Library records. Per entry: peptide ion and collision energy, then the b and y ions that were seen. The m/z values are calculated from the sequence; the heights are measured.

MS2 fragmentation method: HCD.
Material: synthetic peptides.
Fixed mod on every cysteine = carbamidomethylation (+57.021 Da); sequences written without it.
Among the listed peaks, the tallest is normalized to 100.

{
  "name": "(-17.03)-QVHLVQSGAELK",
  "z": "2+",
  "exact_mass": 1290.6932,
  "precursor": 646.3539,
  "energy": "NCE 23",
  "x": [147.113, 260.197, 348.167, 389.239, 452.238, 460.277, 461.251, 516.759, 517.298, 541.304, 560.319, 604.330, 688.378, 732.389, 775.410, 831.457, 903.468, 944.541, 1032.511, 1145.595],
  "rel": [23, 42, 83, 6, 2, 3, 100, 4, 13, 70, 74, 38, 28, 81, 9, 100, 9, 45, 41, 17],
  "annotation": ["y1", "y2", "b3", "y3", "b9²⁺", "y4", "b4", "b10²⁺", "y5", "y10²⁺", "b5", "y6", "b6", "y7", "b7", "y8", "b9", "y9", "b10", "b11"]
}

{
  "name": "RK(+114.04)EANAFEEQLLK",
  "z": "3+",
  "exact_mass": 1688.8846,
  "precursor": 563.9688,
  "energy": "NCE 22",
  "x": [147.113, 260.197, 300.167, 357.188, 373.281, 380.216, 392.707, 453.750, 466.241, 489.269, 501.340, 528.289, 530.762, 595.283, 599.326, 630.382, 659.313, 713.369, 715.855, 759.425, 772.397, 784.406, 906.493, 931.474, 977.530],
  "rel": [18, 11, 4, 13, 5, 3, 58, 32, 34, 9, 9, 4, 17, 6, 13, 35, 10, 18, 15, 100, 14, 34, 68, 4, 18],
  "annotation": ["y1", "y2", "b4²⁺", "b5²⁺", "y3", "y6²⁺", "b6²⁺", "y7²⁺", "b7²⁺", "y8²⁺", "y4", "b3", "b8²⁺", "b9²⁺", "b4", "y5", "b10²⁺", "b5", "b11²⁺", "y6", "b12²⁺", "b6", "y7", "b7", "y8"]
}

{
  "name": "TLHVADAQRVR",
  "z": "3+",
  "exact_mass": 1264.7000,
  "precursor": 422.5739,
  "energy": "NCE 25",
  "x": [175.119, 215.139, 315.196, 352.198, 372.709, 408.228, 451.266, 457.762, 526.291, 582.833, 629.384, 637.330],
  "rel": [3, 7, 34, 14, 1, 26, 1, 61, 100, 3, 1, 4],
  "annotation": ["y1", "b2", "y5²⁺", "b3", "y6²⁺", "y7²⁺", "b4", "y8²⁺", "y9²⁺", "y10²⁺", "y5", "b6"]
}

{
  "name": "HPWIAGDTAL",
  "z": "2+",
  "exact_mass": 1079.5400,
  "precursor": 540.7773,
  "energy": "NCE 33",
  "x": [132.102, 203.139, 235.119, 303.163, 389.188, 421.198, 439.711, 534.282, 605.319, 662.341, 777.368, 878.416, 949.453],
  "rel": [100, 35, 56, 3, 3, 8, 6, 31, 38, 21, 48, 43, 23],
  "annotation": ["y1", "y2", "b2", "b5²⁺", "b7²⁺", "b3", "b8²⁺", "b4", "b5", "b6", "b7", "b8", "b9"]
}

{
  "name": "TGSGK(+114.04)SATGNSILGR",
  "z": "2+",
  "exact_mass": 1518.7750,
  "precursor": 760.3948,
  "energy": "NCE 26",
  "x": [175.119, 232.140, 345.224, 458.309, 545.268, 545.341, 609.333, 632.300, 637.844, 659.383, 681.360, 709.871, 716.405, 804.385, 817.453, 861.406, 888.490, 975.522, 1062.481, 1175.565, 1217.660, 1288.649],
  "rel": [8, 30, 26, 5, 37, 8, 10, 19, 18, 10, 34, 11, 40, 16, 52, 4, 44, 100, 6, 10, 5, 14],
  "annotation": ["y1", "y2", "y3", "y4", "b5", "y5", "y11²⁺", "b6", "y12²⁺", "y6", "y13²⁺", "y14²⁺", "y7", "b8", "y8", "b9", "y9", "y10", "b11", "b12", "y11", "b13"]
}

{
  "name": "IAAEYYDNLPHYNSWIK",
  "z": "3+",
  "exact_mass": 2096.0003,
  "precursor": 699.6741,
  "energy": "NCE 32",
  "x": [147.113, 185.128, 256.166, 260.197, 385.208, 446.276, 474.240, 522.767, 533.308, 548.271, 579.309, 636.330, 647.351, 693.844, 775.375, 810.414, 856.907, 921.428, 940.405, 947.473, 956.947, 992.465, 1044.526, 1157.610, 1271.653, 1386.680, 1549.743],
  "rel": [20, 83, 22, 15, 7, 3, 5, 18, 7, 1, 2, 7, 10, 11, 22, 14, 18, 7, 4, 11, 11, 7, 100, 6, 7, 10, 4],
  "annotation": ["y1", "b2", "b3", "y2", "b4", "y3", "y7²⁺", "y8²⁺", "y4", "b5", "y9²⁺", "y10²⁺", "y5", "y11²⁺", "y12²⁺", "y6", "y13²⁺", "y14²⁺", "b8", "y7", "y15²⁺", "y16²⁺", "y8", "y9", "y10", "y11", "y12"]
}

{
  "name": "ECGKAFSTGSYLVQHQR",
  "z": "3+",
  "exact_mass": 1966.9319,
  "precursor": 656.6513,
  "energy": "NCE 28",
  "x": [175.119, 220.622, 290.081, 303.178, 334.185, 390.727, 440.236, 472.259, 513.221, 515.775, 544.286, 546.234, 568.295, 594.753, 594.810, 638.326, 651.295, 667.363, 693.302, 711.860, 747.378, 780.448, 811.426, 839.937, 897.417, 919.952, 943.511, 1025.436, 1030.543, 1087.564, 1275.644],
  "rel": [19, 6, 11, 24, 15, 23, 42, 15, 5, 9, 14, 6, 90, 6, 5, 35, 21, 100, 5, 26, 43, 50, 11, 54, 6, 6, 21, 12, 9, 11, 4],
  "annotation": ["y1", "y3²⁺", "b2", "y2", "y5²⁺", "y6²⁺", "y3", "y7²⁺", "b10²⁺", "y8²⁺", "y9²⁺", "b5", "y4", "b11²⁺", "y10²⁺", "y11²⁺", "b12²⁺", "y5", "b6", "y12²⁺", "y13²⁺", "y6", "y14²⁺", "y15²⁺", "b16²⁺", "y16²⁺", "y7", "b10", "y8", "y9", "y11"]
}

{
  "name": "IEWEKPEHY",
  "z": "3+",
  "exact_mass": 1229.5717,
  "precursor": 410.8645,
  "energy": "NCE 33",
  "x": [182.081, 243.134, 273.121, 319.140, 448.183, 494.730, 545.235, 558.256, 559.251, 673.330, 802.373, 988.452],
  "rel": [24, 12, 6, 87, 10, 13, 100, 2, 5, 38, 27, 2],
  "annotation": ["y1", "b2", "y4²⁺", "y2", "y3", "y7²⁺", "y4", "b4", "y8²⁺", "y5", "y6", "y7"]
}